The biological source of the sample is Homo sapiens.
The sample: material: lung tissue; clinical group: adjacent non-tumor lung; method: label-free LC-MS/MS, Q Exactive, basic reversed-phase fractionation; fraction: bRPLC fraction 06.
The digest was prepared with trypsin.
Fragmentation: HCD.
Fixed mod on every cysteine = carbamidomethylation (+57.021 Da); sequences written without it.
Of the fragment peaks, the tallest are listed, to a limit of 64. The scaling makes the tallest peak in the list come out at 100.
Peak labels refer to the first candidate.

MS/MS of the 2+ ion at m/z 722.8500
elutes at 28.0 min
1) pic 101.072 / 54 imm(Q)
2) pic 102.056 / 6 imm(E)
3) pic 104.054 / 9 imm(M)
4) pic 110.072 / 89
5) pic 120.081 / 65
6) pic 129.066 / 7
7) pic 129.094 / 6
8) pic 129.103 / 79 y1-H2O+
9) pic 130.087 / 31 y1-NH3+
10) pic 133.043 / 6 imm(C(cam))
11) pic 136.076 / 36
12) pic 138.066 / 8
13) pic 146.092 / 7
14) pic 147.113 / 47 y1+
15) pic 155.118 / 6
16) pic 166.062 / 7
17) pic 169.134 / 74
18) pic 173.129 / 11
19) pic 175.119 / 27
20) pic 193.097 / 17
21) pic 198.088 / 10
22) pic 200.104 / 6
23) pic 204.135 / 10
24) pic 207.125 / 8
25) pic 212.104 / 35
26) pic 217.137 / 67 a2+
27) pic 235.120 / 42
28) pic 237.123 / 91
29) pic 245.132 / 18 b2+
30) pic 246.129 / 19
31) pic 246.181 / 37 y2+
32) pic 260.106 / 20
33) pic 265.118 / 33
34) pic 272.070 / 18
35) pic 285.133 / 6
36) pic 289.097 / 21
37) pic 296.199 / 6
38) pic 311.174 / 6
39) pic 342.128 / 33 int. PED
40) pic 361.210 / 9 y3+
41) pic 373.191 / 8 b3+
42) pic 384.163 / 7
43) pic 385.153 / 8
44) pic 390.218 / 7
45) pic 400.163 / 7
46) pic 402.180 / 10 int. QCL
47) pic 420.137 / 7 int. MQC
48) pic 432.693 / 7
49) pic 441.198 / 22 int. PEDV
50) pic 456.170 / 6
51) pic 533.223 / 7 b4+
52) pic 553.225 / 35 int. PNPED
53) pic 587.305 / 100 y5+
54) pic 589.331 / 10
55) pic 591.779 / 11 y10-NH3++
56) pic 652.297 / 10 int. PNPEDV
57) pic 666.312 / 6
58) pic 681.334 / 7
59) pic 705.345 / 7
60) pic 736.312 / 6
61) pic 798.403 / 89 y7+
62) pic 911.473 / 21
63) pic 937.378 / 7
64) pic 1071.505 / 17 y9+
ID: LMQCLPNPEDVK selected as M+1 90%
Modified residues: only the fixed ones
Elemental formula: C61H102N16O20S2
Calculated monoisotopic mass: 1442.6898 Da
Backbone bonds with an ion: 8 of 11
Organism: Homo sapiens